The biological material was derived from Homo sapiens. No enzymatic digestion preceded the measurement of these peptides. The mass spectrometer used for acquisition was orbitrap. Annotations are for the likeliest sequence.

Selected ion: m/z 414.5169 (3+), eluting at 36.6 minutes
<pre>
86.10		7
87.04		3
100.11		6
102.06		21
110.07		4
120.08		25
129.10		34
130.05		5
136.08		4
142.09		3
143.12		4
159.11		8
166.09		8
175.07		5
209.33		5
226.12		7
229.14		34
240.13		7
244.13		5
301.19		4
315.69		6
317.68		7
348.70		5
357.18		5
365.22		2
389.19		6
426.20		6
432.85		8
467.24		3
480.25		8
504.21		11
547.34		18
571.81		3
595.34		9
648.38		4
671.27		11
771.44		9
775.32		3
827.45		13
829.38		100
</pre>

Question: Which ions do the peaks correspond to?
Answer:
ion	m/z
imm F	120.08
imm E	102.06
b4	504.21
y4	480.25
y1	166.09
b2-H2O	240.13
b3	389.19
y3	365.22

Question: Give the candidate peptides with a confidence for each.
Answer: KEMDEEDKAF
Confidence: 0.99
Runners-up: -
Looks chimeric with: RYFKTPRKF [z=3] - b3 467.24, y4 547.34, b4 595.34, y5 648.38